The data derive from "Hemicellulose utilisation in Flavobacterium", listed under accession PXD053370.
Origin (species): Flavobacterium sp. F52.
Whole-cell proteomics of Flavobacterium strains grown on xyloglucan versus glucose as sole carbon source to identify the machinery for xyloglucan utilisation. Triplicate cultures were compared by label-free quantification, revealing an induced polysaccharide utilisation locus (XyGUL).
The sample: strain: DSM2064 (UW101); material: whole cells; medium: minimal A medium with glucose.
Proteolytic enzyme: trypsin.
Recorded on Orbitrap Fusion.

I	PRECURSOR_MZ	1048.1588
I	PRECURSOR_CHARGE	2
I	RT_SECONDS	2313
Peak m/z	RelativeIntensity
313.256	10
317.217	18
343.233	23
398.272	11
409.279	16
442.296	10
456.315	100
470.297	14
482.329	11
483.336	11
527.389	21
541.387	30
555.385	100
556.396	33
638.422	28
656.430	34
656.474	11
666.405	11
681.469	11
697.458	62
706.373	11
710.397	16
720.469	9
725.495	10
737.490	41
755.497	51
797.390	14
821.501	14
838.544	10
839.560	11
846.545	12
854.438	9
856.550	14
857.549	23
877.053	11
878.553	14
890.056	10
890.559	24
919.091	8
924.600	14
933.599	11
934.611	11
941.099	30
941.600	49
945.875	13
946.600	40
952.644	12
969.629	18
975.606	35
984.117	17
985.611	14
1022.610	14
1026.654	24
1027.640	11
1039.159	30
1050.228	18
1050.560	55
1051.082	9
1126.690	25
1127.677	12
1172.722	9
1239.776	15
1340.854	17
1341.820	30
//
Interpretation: TLKLVTVTITTARPGIIIGK (prob. 99%)
Chemical formula: C96H175N25O26
Theoretical neutral mass: 2094.3140 Da
Error: -5.2 ppm
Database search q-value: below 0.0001
Order not shown by the fragments: T1-L2, A12-R13, P14-I17, G19-K20
Ions assigned:
m/z 555.385: b(5)
m/z 456.315: b(4)
m/z 697.458: y(7)
m/z 755.497: b(7)
m/z 941.600: y(18)++ M+1
m/z 737.490: b(7)-H2O
m/z 946.600: b(18)++
m/z 656.430: b(6)
m/z 1039.159: prec-H2O++
m/z 941.099: y(18)++
m/z 638.422: b(6)-H2O
m/z 1126.690: y(11)
m/z 343.233: b(3)
m/z 527.389: a(5)
m/z 317.217: y(3)
m/z 969.629: b(9)
m/z 1239.776: y(12)
m/z 924.600: y(9)
m/z 856.550: b(8)
m/z 877.053: y(17)++
m/z 890.056: b(17)++
m/z 838.544: b(8)-H2O